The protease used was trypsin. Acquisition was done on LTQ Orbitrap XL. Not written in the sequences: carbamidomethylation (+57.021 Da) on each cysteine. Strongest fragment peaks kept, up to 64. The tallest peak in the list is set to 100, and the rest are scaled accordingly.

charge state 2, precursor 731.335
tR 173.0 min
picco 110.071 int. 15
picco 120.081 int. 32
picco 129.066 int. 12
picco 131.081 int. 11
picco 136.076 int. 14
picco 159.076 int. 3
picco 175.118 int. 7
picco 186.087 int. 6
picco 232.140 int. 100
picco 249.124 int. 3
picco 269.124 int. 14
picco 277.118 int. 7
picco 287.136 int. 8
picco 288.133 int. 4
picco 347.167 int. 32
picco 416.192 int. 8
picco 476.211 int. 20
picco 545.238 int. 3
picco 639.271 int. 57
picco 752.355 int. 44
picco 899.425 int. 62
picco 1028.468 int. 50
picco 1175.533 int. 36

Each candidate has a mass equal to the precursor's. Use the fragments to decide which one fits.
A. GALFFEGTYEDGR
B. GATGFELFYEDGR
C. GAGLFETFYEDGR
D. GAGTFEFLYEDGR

Candidate D: GAGTFEFLYEDGR. Matched b and y ions: 6 for A, 10 for B, 7 for C and 12 for D.

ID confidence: 99%
Ion assignments: {"y2": 232.140, "y7": 899.425, "y5": 639.271, "y8": 1028.468, "y6": 752.355, "y9": 1175.533, "y3": 347.167, "imm. F": 120.081, "y4": 476.211, "b4-18": 269.124, "imm. Y": 136.076, "b2": 129.066, "internal GT-28": 131.081, "b4": 287.136, "b5-18": 416.192, "internal FE": 277.118, "y1": 175.118, "b3": 186.087, "internal GT": 159.076, "b6-18": 545.238, "internal TF": 249.124}